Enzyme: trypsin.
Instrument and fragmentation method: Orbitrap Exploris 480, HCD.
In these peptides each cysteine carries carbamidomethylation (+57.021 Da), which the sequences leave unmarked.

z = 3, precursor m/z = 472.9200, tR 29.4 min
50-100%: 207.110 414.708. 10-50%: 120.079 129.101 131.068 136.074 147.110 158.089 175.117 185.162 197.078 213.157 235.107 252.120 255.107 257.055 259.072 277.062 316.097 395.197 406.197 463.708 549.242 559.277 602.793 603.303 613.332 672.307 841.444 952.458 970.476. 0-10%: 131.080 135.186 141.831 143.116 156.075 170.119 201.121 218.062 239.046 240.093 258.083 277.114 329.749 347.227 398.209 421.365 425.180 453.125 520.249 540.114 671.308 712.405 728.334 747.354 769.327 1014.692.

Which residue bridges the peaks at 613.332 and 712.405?
The difference is 99.073, which corresponds to valine (V), residue mass 99.068.

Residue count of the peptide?
Residue count: 12.

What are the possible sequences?
VLSFEEVSKHNK [99%]

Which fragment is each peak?
120.079: imm F, 129.101: y1-H2O, 131.080: y2²⁺, 147.110: y1, 185.162: a2, 213.157: b2, 398.209: y3, 559.277: y9²⁺, 602.793: y10²⁺, 613.332: y5, 712.405: y6, 841.444: y7, 952.458: y8-H2O, 970.476: y8

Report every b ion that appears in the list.
b2.

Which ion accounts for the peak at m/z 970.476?
What appears at m/z 970.476 is y8, namely the last 8 residues (EEVSKHNK), charge 1+.

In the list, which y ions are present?
y1, y2, y3, y5, y6, y7, y8, y9 and y10.